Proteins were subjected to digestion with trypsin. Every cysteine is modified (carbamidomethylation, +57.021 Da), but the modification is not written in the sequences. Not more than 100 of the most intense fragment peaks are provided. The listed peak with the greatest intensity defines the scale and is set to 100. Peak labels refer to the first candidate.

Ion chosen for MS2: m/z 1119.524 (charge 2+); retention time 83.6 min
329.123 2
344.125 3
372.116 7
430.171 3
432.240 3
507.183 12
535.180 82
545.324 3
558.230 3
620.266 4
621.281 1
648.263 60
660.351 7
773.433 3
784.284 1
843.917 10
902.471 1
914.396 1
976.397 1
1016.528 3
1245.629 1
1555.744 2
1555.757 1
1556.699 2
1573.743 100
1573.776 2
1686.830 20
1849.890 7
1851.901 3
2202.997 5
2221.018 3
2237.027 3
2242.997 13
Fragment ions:
1573.743 → y(14)
1686.830 → y(15)
843.917 → y(15)++
1849.890 → y(16)
660.351 → y(6)
1016.528 → y(9)
432.240 → y(4)
558.230 → internal PCATQ
773.433 → y(7)
430.171 → internal PCAT
545.324 → y(5)
329.123 → internal PCA
1555.744 → y(14)-H2O
1556.699 → y(14)-NH3
1245.629 → y(11)
902.471 → y(8)
Call: CDIYLPCATQNELDLDAVK (confidence 99%)
Calculated mass: 2237.0344 Da | Intensity explained: 45% | Bond coverage: 10 of 18 | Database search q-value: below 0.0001 | Observed mass: 2237.033 Da